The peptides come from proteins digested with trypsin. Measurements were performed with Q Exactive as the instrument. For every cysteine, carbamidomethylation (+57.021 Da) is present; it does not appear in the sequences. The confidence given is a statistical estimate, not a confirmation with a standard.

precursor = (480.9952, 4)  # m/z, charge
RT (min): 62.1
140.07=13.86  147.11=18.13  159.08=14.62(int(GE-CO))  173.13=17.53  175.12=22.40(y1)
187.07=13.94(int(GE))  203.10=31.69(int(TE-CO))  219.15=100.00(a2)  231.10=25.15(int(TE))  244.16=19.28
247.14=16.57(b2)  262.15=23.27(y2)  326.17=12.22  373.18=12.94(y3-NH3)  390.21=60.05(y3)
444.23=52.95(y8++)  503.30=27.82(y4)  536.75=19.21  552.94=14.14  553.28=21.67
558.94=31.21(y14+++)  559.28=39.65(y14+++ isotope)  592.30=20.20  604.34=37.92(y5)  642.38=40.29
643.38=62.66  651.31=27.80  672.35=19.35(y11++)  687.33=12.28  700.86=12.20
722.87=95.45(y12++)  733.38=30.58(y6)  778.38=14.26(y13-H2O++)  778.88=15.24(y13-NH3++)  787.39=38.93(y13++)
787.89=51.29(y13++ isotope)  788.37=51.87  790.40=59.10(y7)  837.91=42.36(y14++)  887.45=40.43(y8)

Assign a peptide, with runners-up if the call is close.
FVTETYRHPGETLQSR - high, 99%

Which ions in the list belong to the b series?
b2.